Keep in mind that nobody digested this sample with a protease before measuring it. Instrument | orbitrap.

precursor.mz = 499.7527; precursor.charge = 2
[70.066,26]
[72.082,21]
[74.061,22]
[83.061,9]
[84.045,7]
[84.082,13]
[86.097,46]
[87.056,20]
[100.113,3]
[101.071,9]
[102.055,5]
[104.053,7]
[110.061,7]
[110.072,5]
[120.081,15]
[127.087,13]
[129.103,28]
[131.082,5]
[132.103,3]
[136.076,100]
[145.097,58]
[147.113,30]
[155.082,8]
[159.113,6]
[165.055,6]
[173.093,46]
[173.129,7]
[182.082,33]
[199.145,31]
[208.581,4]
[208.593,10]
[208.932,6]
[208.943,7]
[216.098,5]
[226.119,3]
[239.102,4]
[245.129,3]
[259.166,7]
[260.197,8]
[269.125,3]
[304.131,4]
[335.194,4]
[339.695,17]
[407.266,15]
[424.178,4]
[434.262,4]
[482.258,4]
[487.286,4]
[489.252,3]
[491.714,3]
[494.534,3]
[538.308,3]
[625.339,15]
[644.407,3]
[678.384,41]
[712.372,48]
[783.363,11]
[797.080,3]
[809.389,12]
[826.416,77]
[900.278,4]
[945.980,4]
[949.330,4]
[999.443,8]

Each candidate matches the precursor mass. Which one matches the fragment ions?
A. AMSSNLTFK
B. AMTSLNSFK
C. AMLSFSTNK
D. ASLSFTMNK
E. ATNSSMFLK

Option E. Matched b and y ions by option: 1 for A, 2 for B, 1 for C, 1 for D and 8 for E.

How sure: 0.99
Peak assignments: 74.061 immonium T, 84.082 immonium K-NH3, 86.097 immonium L/I, 87.056 immonium N, 104.053 immonium M, 120.081 immonium F, 129.103 y1-H2O+, 145.097 a2+, 147.113 y1+, 155.082 b2-H2O+, 173.093 b2+, 216.098 internal TN, 260.197 y2+, 269.125 b3-H2O+, 407.266 y3+, 538.308 y4+, 625.339 y5+, 712.372 y6+, 809.389 y7-NH3+, 826.416 y7+